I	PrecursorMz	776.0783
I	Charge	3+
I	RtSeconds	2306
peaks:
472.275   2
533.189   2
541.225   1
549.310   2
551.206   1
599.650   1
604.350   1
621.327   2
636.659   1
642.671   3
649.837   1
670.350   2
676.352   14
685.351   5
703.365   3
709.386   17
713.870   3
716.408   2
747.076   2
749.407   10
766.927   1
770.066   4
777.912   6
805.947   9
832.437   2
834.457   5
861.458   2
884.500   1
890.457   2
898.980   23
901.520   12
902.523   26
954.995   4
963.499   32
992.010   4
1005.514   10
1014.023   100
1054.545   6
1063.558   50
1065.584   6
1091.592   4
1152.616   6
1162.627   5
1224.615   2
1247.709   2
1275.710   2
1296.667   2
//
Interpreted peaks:
- y4, 549.310
- y6, 832.437
- y9^2, 649.837
- y10^2, 713.870
- y11^2, 777.912
- y12^2, 834.457
- y13^2, 898.980
- y14^2, 963.499
- y15^2, 1014.023
- y15^3, 676.352
- y16^2, 1063.558
- y13-NH3^2, 890.457
- y14-NH3^2, 954.995
- y15-NH3^2, 1005.514
- y16-H2O^2, 1054.545
Top hit: SLVTEELKQYFRPE(+57.02)FLNR
Probability correct: 45%
Other candidates: SLVTEELK(+57.02)QYFRPEFLNR - 20%; SLVTEE(+57.02)LKQYFRPEFLNR - 5%; anything else - 30%
The doubt is over which residue is modified.
Measured neutral mass: 2325.213 Da

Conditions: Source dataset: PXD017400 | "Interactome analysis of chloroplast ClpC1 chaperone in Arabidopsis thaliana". The sample was taken from Arabidopsis thaliana. Conditions of this sample: material: rosette leaf, StrepTactin affinity eluate. Proteins were digested with trypsin. Mass spectrometer used: Q Exactive.